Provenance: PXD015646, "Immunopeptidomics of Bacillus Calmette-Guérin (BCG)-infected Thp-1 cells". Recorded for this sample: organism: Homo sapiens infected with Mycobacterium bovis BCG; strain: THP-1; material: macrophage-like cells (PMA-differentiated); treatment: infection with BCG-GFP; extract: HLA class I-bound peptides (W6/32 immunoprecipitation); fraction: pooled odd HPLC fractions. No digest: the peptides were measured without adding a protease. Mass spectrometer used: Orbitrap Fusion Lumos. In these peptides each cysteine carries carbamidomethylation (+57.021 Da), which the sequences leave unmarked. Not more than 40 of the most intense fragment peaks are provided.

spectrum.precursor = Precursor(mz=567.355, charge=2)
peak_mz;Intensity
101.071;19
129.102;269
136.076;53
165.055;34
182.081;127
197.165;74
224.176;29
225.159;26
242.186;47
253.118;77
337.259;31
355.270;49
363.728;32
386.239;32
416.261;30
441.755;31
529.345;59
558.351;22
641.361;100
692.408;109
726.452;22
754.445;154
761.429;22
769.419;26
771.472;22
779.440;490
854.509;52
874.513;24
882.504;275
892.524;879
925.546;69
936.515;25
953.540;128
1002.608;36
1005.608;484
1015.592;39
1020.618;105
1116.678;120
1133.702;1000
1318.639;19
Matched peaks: 1133.702 = precursor+, 892.524 = y7+, 779.440 = y6+, 1005.608 = y8+, 692.408 = y5+, 529.345 = y4+, 136.076 = Imm-Y, 355.270 = b3+, 242.186 = b2+, 1002.608 = b8+, 337.259 = b3-H2O+, 416.261 = y3+, 224.176 = b2-H2O+, 225.159 = b2-NH3+, 874.513 = y7-H2O+, 761.429 = y6-H2O+, 558.351 = precursor-H2O++, 101.071 = Imm-Q
Leading candidate: KLLSYIQRL - 99%
PTMs: none
Share of listed intensity explained: 65%
From protein: Deoxynucleoside triphosphate triphosphohydrolase SAMHD1 (SAMHD1, Q9Y3Z3)
Protein positions: 99-107
Measured neutral mass: 1132.695 Da